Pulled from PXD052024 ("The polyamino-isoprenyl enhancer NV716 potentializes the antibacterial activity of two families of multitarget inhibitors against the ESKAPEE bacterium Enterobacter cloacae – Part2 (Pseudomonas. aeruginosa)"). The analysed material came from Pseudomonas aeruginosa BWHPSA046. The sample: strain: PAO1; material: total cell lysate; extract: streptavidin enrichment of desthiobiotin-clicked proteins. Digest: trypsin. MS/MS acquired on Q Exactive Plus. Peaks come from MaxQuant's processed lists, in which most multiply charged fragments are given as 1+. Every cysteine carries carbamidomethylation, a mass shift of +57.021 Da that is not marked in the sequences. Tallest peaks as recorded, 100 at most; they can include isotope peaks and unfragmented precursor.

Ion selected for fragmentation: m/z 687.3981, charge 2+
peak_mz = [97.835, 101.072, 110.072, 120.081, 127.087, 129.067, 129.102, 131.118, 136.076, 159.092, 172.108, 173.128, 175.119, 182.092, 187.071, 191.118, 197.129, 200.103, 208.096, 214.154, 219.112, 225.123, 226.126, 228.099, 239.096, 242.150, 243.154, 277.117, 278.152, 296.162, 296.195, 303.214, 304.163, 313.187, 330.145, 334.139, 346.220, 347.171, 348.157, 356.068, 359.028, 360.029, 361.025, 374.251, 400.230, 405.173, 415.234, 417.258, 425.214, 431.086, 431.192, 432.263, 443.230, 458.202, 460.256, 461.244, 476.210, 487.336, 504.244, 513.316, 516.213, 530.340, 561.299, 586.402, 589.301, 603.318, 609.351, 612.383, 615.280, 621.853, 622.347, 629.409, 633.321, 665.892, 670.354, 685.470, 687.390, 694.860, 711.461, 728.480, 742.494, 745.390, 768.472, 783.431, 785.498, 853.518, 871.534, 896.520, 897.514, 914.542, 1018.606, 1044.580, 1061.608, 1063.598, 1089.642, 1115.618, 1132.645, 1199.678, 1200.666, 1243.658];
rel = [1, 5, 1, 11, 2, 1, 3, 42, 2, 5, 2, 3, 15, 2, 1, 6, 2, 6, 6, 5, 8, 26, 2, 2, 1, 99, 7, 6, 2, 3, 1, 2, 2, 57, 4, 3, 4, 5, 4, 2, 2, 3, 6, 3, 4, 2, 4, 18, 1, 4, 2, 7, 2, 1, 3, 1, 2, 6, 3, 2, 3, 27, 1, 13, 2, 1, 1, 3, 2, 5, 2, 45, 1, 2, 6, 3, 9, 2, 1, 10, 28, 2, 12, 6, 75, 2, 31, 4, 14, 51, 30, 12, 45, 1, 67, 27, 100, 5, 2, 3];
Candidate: LQAFEGVVIAK(carb)R
Estimated probability: 0.90
Modified residues: carbamylation on K11; Elemental formula: C62H104N18O17; Monoisotopic mass: 1372.7827 Da; Share of listed intensity explained: 69%; Backbone bonds with an ion: 10 of 11; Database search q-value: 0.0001; From protein: Large ribosomal subunit protein bL19 (rplS, Q9HXQ2); Position in protein: 41-52; Organism: Pseudomonas aeruginosa; Neutral mass: 1372.782 Da
Peak labels:
- 175.119: y1
- 346.220: y2
- 417.258: y3
- 530.340: y4
- 629.409: y5
- 728.480: y6
- 785.498: y7
- 914.542: y8
- 1061.608: y9
- 1132.645: y10
- 242.150: b2
- 313.187: b3
- 460.256: b4
- 589.301: b5
- 745.390: b7
- 1199.678: b11
- 400.230: y3-17
- 513.316: y4-17
- 612.383: y5-17
- 768.472: y7-17
- 897.514: y8-17
- 1044.580: y9-17
- 1115.618: y10-17
- 621.853: y11-18^2+
- 622.347: y11-17^2+
- 225.123: b2-17
- 296.162: b3-17
- 443.230: b4-17
- 214.154: a2
- 432.263: a4
- 561.299: a5
- 172.108: int QA-28
- 187.071: int EG
- 191.118: int AF-28
- 200.103: int QA
- 219.112: int AF
- 277.117: int FE
- 330.145: int AFE-18
- 334.139: int FEG
- 347.171: int QAF
- 348.157: int AFE
- 405.173: int AFEG
- 101.072: immonium Q
- 120.081: immonium F
- 226.126: b2-17 iso1
- 243.154: b2 iso1